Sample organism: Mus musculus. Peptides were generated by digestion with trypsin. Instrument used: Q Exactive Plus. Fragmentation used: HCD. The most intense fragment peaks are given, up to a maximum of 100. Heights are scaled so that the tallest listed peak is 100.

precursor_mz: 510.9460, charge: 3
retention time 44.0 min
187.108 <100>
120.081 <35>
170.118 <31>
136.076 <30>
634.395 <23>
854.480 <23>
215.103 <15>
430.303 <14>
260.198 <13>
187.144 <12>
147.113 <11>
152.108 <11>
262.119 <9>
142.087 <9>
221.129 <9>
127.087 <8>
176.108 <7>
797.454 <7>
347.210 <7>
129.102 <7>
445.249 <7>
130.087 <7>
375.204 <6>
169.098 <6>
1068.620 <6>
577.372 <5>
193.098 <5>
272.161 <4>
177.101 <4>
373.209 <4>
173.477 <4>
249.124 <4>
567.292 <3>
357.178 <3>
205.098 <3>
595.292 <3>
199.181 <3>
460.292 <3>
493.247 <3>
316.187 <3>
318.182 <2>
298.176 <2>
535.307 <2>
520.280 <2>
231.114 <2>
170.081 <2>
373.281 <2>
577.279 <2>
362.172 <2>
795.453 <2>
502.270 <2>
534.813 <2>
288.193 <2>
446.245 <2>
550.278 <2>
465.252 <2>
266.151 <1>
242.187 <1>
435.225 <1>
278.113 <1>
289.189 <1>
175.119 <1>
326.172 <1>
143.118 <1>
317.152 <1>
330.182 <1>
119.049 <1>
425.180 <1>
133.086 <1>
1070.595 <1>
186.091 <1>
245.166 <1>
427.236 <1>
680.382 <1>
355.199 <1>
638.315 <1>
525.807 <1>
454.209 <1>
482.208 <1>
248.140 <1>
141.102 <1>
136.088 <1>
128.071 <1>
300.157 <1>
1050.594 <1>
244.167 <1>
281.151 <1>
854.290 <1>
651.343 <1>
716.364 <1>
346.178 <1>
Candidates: {"DVFTK[hydroxyisobutyryl]GYGFGLIK": "90%"}
Mods: hydroxyisobutyrylation on K5 | Theoretical neutral mass: 1529.8130 Da | Intensity explained: 71% | Bonds covered: 11 of 12 | Protein: Non-selective voltage-gated ion channel VDAC1 (Vdac1, Q60932) | Precursor neutral mass: 1529.816 Da | Stretches of unproven order: D1-V2
Annotated peaks: 120.081 imm F; 129.102 y1-H2O; 130.087 y1-NH3; 136.076 imm Y; 147.113 y1; 177.101 internal-GF-CO; 187.108 a2; 187.144 y3++; 205.098 internal-GF; 215.103 b2; 221.129 internal-FT-CO; 231.114 internal-FT-H2O; 242.187 y2-H2O; 244.167 internal-K[hydroxyisobutyryl]G-CO; 249.124 internal-FT; 260.198 y2; 262.119 internal-GFG; 272.161 internal-K[hydroxyisobutyryl]G; 278.113 internal-GYG; 288.193 internal-TK[hydroxyisobutyryl]-CO; 289.189 y5++; 298.176 internal-TK[hydroxyisobutyryl]-H2O; 316.187 internal-TK[hydroxyisobutyryl]; 318.182 internal-FGL; 355.199 internal-TK[hydroxyisobutyryl]G-H2O; 362.172 b3; 373.209 internal-TK[hydroxyisobutyryl]G; 373.281 y3; 375.204 internal-GFGL; 425.180 internal-GYGF; 430.303 y4; 435.225 internal-K[hydroxyisobutyryl]GY; 520.280 internal-FTK[hydroxyisobutyryl]G; 534.813 y9++; 577.372 y5; 634.395 y6; 716.364 b6-H2O; 797.454 y7; 854.480 y8; 1068.620 y9